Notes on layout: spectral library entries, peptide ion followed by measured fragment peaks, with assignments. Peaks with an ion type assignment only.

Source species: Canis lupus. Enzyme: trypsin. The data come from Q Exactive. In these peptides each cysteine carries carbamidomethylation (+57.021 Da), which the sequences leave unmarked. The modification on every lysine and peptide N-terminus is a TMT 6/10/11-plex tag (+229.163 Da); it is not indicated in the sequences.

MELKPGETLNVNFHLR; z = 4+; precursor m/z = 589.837
(102.055,11) (immonium E)
(104.053,5) (immonium M)
(110.071,37) (immonium H)
(120.081,25) (immonium F)
(155.081,11) (internal-PG)
(158.092,3) (y1-NH3)
(175.119,28) (y1)
(186.124,7) (internal-NV-CO)
(213.135,7) (y3++)
(214.118,4) (internal-NV)
(230.170,44) (whole tag)
(251.151,4) (internal-HL)
(284.124,13) (internal-PGE)
(285.134,6) (internal-FH)
(286.669,3) (y4++)
(288.203,14) (y2)
(343.691,3) (y5++)
(361.212,5) (b1)
(385.172,6) (internal-PGET)
(398.217,3) (internal-FHL)
(399.178,5) (internal-NFH)
(408.236,6) (y3-NH3)
(425.262,19) (y3)
(480.801,100) (b4++)
(490.253,10) (b2)
(557.838,10) (b6++)
(572.327,22) (y4)
(603.338,6) (b3)
(622.359,49) (b7++)
(663.878,23) (b8-H2O++)
(669.343,7) (y5-NH3)
(672.883,57) (b8++)
(686.373,42) (y5)
(729.425,20) (b9++)
(785.443,15) (y6)
(786.447,41) (b10++)
(882.459,6) (y7-NH3)
(899.485,22) (y7)
Confidence: 0.99

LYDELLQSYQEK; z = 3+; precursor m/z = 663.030
(101.071,35) (immonium Q)
(102.055,8) (immonium E)
(136.076,82) (immonium Y)
(188.103,3) (internal-QS-CO)
(198.087,16) (internal-QS-H2O)
(199.181,3) (internal-LL-CO)
(216.098,7) (internal-QS)
(223.108,20) (internal-SY-CO)
(227.175,2) (internal-LL)
(230.170,57) (whole tag)
(240.098,2) (internal-QE-H2O)
(242.150,13) (internal-LQ)
(245.077,2) (internal-DE)
(251.103,4) (internal-SY)
(258.109,4) (internal-QE)
(292.129,7) (internal-YQ)
(308.187,12) (y3-H2O++)
(315.260,6) (a1)
(317.194,3) (y3++)
(343.255,14) (b1)
(361.150,3) (internal-QSY-H2O)
(376.276,72) (y1)
(379.162,3) (internal-QSY)
(478.322,2) (a2)
(487.309,7) (y2-H2O)
(497.267,5) (y6-H2O++)
(505.318,64) (y2)
(615.365,5) (y3-H2O)
(616.351,22) (y3-NH3)
(619.350,3) (y8++)
(621.344,43) (b3)
(633.377,51) (y3)
(722.394,15) (a4)
(750.387,98) (b4)
(779.409,2) (y4-NH3)
(796.440,22) (y4)
(835.479,15) (a5)
(863.472,100) (b5)
(866.453,4) (y5-NH3)
(883.472,37) (y5)
(948.563,5) (a6)
(976.556,34) (b6)
(994.502,7) (y6-NH3)
(1011.531,10) (y6)
(1104.613,9) (b7)
(1173.641,7) (b8-H2O)
(1191.640,3) (b8)
Confidence: 0.99

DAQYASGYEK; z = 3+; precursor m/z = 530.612
(101.071,2) (immonium Q)
(102.055,2) (immonium E)
(136.076,100) (immonium Y)
(141.066,1) (internal-AS-H2O)
(145.061,2) (internal-SG)
(159.077,2) (internal-AS)
(193.097,9) (internal-GY-CO)
(221.092,2) (internal-GY)
(230.170,22) (whole tag)
(244.158,2) (y2-H2O++)
(265.118,2) (internal-YE-CO)
(293.113,1) (internal-YE)
(345.198,5) (b1)
(376.276,29) (y1)
(388.239,2) (a2)
(416.235,10) (b2)
(487.310,5) (y2-H2O)
(505.318,27) (y2)
(516.298,6) (a3)
(544.293,45) (b3)
(668.382,6) (y3)
(679.361,5) (a4)
(690.331,1) (b4-NH3)
(707.356,16) (b4)
(725.404,7) (y4)
(750.398,1) (a5)
(778.394,5) (b5)
(794.426,1) (y5-H2O)
(812.435,10) (y5)
(865.431,3) (b6)
(883.472,1) (y6)
(922.446,4) (b7)
Confidence: 0.99